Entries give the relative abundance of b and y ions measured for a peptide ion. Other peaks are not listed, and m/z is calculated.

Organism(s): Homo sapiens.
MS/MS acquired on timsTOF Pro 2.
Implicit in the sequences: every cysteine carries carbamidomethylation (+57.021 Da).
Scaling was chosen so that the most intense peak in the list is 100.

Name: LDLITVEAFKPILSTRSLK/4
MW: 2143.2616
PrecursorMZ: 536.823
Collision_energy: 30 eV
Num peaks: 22
229.118 51 b2
342.202 85 b3
402.751 41 y7++
507.819 18 y9++
556.334 18 b5
571.866 46 y10++
604.378 22 y5
645.401 68 y11++
680.919 62 y12++
691.410 25 y6
745.440 66 y13++
794.975 47 y14++
804.494 26 y7
845.499 70 y15++
902.041 42 y16++
917.578 30 y8
999.585 21 b18++
1002.551 26 b9
1014.631 100 y9
1142.726 36 y10
1289.794 29 y11
1360.831 4 y12

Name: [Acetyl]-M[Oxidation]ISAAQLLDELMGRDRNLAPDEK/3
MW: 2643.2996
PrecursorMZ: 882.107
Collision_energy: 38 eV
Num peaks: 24
276.155 56 y2
303.137 52 b2
390.169 34 b3
461.206 26 b4
471.754 26 y8++
532.244 34 b5
757.891 100 y13++
773.386 51 b7
794.397 32 b14++
822.412 60 y14++
936.468 61 y16++
942.500 19 y8
993.010 31 y17++
1043.525 41 b18++
1057.039 48 y18++
1057.527 49 y9
1079.043 58 b19++
1092.557 62 y19++
1128.076 79 y20++
1130.540 20 b10
1171.592 84 y21++
1185.083 36 b21++
1228.134 57 y22++
1249.604 37 b22++

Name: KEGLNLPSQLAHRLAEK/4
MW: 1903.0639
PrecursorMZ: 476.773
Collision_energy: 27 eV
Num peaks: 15
428.250 7 b4
460.277 5 y4
533.312 54 y9++
542.293 37 b5
576.828 43 y10++
616.378 32 y5
625.354 100 y11++
655.377 20 b6
681.896 21 y12++
753.437 14 y6
824.474 22 y7
937.558 10 y8
967.521 10 b9
1065.616 19 y9
1152.648 12 y10

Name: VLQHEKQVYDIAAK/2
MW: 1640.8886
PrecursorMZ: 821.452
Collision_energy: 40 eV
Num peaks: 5
402.271 90 y4
607.320 14 b5
907.488 31 y8
1035.583 100 y9
1240.632 62 b10

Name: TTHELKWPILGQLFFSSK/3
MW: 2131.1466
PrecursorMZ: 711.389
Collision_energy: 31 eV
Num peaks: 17
321.177 47 y3
469.204 38 b4
497.261 37 b8++
553.803 38 b9++
610.345 71 b10++
615.314 36 y5
618.853 46 y11++
702.885 54 b12++
710.383 62 b6
711.893 51 y12++
728.398 42 y6
759.427 68 b13++
775.940 100 y13++
832.962 68 b14++
896.462 77 b7
913.478 56 y8
1026.562 50 y9

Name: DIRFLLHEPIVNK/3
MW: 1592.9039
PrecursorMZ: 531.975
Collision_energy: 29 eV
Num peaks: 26
229.118 51 b2
261.156 39 y2
285.684 68 y5++
360.224 41 y3
379.732 41 b6++
385.219 52 b3
418.735 21 y7++
448.261 91 b7++
473.308 54 y4
512.782 44 b8++
531.819 54 y9++
532.288 47 b4
561.309 73 b9++
570.361 74 y5
605.353 47 y10++
617.851 100 b10++
645.372 40 b5
667.385 33 b11++
683.404 30 y11++
699.404 20 y6
724.406 59 b12++
758.456 74 b6
836.462 38 y7
895.515 17 b7
1024.557 69 b8
1234.694 10 b10

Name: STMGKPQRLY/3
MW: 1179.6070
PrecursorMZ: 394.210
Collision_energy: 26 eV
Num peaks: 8
431.251 29 y7++
451.266 5 y3
547.295 21 y9++
579.325 18 y4
676.378 100 y5
804.473 2 y6
861.494 6 y7
992.535 22 y8

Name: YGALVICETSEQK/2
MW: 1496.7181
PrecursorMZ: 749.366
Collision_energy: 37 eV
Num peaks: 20
221.092 21 b2
292.129 26 b3
404.214 21 y3
405.213 27 b4
491.246 16 y4
504.282 17 b5
592.294 41 y5
617.366 23 b6
721.336 12 y6
777.396 18 b7
881.367 54 y7
906.439 25 b8
994.451 100 y8
1093.519 75 y9
1094.519 30 b10
1206.604 11 y10
1223.561 9 b11
1277.641 16 y11
1334.662 23 y12
1351.620 18 b12

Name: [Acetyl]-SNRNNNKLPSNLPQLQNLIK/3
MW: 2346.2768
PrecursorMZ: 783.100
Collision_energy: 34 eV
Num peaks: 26
477.293 81 y8++
487.324 44 y4
492.254 100 b8++
540.781 61 b9++
584.297 50 b10++
615.382 65 y5
628.280 41 b5
634.372 24 y11++
641.318 51 b11++
682.898 54 y12++
697.860 81 b12++
728.466 58 y6
742.323 6 b6
810.416 59 b14++
856.525 47 y7
866.958 92 b15++
870.418 18 b7
930.987 53 b16++
953.578 45 y8
983.502 43 b8
988.009 45 b17++
1044.551 35 b18++
1066.662 28 y9
1101.093 23 b19++
1167.587 23 b10
1364.790 43 y12

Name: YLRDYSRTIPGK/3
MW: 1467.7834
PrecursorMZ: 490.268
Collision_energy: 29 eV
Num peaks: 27
204.134 6 y2
277.155 5 b2
301.187 38 y3
336.214 8 y6++
356.177 7 b5++
379.730 7 y7++
414.271 6 y4
433.256 8 b3
461.261 16 y8++
477.743 50 b7++
515.319 9 y5
518.775 15 y9++
528.267 32 b8++
548.283 38 b4
584.809 100 b9++
596.825 6 y10++
633.336 11 b10++
653.367 8 y11++
661.846 33 b11++
671.420 4 y6
711.346 7 b5
758.452 5 y7
798.378 4 b6
921.515 4 y8
954.479 2 b7
1036.542 9 y9
1055.527 4 b8

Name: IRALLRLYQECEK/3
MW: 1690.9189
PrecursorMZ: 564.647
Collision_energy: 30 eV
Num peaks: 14
436.186 37 y3
454.314 34 b4
500.327 55 b8++
564.356 59 b9++
565.229 19 y4
567.398 62 b5
628.877 67 b10++
693.287 45 y5
708.893 65 b11++
711.874 48 y11++
723.499 26 b6
773.414 100 b12++
856.351 24 y6
969.435 20 y7